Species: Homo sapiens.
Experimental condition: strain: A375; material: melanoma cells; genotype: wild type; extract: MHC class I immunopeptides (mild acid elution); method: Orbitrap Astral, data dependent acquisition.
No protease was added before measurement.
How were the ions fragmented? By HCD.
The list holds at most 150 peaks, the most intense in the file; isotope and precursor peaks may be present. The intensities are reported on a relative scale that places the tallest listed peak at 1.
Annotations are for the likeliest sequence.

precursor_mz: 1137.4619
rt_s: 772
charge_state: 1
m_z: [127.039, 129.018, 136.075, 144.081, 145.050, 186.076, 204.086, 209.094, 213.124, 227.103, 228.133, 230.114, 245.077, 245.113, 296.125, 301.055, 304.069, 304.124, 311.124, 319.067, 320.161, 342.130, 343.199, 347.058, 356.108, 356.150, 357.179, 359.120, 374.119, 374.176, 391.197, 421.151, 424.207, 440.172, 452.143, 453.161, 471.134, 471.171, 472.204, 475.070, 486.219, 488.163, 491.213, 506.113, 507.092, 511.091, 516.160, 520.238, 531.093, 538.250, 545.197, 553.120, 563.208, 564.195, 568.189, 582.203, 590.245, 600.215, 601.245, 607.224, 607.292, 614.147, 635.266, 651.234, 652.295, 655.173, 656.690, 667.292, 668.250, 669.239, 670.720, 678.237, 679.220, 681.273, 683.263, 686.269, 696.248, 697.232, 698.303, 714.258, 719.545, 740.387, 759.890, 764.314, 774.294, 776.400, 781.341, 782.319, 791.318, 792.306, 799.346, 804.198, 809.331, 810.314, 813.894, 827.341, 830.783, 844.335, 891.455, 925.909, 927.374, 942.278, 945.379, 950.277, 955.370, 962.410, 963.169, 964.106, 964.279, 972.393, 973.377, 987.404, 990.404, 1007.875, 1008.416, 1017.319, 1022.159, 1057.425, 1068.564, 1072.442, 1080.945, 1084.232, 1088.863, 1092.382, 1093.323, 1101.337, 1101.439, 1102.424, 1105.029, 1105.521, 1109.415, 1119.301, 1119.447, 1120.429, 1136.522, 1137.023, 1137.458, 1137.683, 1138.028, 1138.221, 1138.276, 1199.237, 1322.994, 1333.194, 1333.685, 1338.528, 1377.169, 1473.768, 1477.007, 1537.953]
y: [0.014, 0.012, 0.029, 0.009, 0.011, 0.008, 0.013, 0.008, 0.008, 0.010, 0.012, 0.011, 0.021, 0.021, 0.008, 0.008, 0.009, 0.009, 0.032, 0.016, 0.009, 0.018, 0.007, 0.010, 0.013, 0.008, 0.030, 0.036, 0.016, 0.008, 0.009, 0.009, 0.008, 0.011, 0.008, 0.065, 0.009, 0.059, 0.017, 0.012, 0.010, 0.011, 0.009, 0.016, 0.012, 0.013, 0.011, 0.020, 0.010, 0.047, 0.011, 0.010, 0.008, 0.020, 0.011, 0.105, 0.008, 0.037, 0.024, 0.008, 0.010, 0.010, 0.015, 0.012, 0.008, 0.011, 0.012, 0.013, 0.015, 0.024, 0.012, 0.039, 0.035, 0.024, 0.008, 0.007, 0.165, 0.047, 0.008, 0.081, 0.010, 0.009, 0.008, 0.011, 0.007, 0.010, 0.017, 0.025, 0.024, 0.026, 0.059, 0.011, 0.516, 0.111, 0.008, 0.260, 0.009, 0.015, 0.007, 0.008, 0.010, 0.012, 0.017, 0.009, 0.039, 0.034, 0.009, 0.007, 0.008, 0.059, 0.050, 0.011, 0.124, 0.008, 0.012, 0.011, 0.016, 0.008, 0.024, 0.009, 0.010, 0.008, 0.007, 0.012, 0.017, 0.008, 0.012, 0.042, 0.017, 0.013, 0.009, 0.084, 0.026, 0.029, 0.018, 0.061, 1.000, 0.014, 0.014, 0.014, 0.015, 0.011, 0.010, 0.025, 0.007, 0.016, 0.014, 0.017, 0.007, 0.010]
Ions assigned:
- 1137.458: precursor
- 809.331: b(7)-H2O
- 827.341: b(7)
- 696.248: b(6)-H2O
- 990.404: b(8)
- 810.314: b(7)-NH3
- 582.203: b(5)-H2O
- 714.258: b(6)
- 453.161: b(4)-H2O
- 972.393: b(8)-H2O
- 799.346: a(7)
- 471.171: b(4)
- 973.377: b(8)-NH3
- 538.250: y(4)
- 697.232: b(6)-NH3
- 600.215: b(5)
- 359.120: int DEN
- 962.410: a(8)
- 311.124: y(2)
- 357.179: int ENL
- 1120.429: precursor-NH3
- 136.075: Imm-Y
- 1119.447: precursor-H2O
- 782.319: y(6)
- 245.077: int ED
- 520.238: y(4)-H2O
- 342.130: int PED
- 472.204: int DENL
- 374.119: int EDE
- 356.108: int EDE-H2O
- 667.292: y(5)
- 228.133: int NL
- 1008.416: y(8)
- 488.163: int EDEN
- 764.314: y(6)-H2O
- 227.103: b(2)
- 391.197: int NLY
- 424.207: y(3)
- 698.303: int PEDENL
Call: EPEDENLYE 99%
Modified residues: none
Calculated mass: 1136.4510 Da
Precursor mass error: +3.2 ppm
Explained intensity: 68%
Bonds covered: 8 of 8
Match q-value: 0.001
Species: Homo sapiens
Precursor neutral mass: 1136.455 Da
Order not shown by the fragments: none